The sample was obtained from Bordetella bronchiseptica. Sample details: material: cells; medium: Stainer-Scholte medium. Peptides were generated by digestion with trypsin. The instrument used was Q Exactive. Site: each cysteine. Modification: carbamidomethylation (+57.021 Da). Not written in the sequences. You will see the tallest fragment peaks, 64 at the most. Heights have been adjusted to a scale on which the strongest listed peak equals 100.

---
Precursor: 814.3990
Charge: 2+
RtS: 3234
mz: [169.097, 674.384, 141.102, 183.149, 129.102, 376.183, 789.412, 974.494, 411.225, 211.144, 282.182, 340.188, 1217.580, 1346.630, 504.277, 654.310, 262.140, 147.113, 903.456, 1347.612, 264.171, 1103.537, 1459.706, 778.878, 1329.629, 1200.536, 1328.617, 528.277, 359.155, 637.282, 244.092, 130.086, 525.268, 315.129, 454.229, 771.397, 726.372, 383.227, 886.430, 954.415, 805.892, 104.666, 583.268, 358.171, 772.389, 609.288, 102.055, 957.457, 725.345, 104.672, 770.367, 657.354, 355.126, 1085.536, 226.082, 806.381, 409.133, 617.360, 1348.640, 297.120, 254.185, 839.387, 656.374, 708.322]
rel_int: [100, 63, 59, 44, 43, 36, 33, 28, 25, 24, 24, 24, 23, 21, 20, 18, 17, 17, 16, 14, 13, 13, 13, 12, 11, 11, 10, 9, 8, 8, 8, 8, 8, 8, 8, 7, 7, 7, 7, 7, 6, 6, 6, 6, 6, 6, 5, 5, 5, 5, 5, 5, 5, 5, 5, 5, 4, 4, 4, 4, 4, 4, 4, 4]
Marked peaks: E immonium = 102.055, y(1)-H2O = 129.102, y(1)-NH3 = 130.086, a(2) = 141.102, y(1) = 147.113, b(2) = 169.097, int PI-CO = 183.149, int PI = 211.144, int EN-H2O = 226.082, int EN = 244.092, a(3) = 254.185, y(2) = 262.140, b(3)-H2O = 264.171, b(3) = 282.182, int NEA-H2O = 297.120, int NEA = 315.129, int PIE = 340.188, y(3)-H2O = 358.171, y(3)-NH3 = 359.155, y(3) = 376.183, a(4) = 383.227, b(4) = 411.225, int PIEN = 454.229, y(4) = 504.277, b(5) = 525.268, int PIENE = 583.268, y(11)²⁺ = 609.288, y(5) = 617.360, b(6)-NH3 = 637.282, b(6) = 654.310, y(6)-H2O = 656.374, y(6)-NH3 = 657.354, y(6) = 674.384, b(7)-NH3 = 708.322, b(7) = 725.345, y(14)-NH3²⁺ = 770.367, y(7)-H2O = 771.397, y(7)-NH3 = 772.389, y(14)²⁺ = 778.878, y(7) = 789.412, parent-NH3²⁺ = 805.892, b(8) = 839.387, y(8)-NH3 = 886.430, y(8) = 903.456, b(9) = 954.415, y(9)-NH3 = 957.457, y(9) = 974.494, y(10)-H2O = 1085.536, y(10) = 1103.537, y(11)-NH3 = 1200.536, y(11) = 1217.580, y(12)-H2O = 1328.617, y(12)-H2O isotope = 1329.629, y(12) = 1346.630, b(13)-H2O = 1348.640, y(13) = 1459.706
Putative peptide: APIENEANN(deam)GLKNDK [secure]
Mods: deamidation on N9
Formula: C67H110N20O27
Calculated monoisotopic mass: 1626.7849 Da
Precursor error: -0.9 ppm
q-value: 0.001
Residues the ladder does not order: none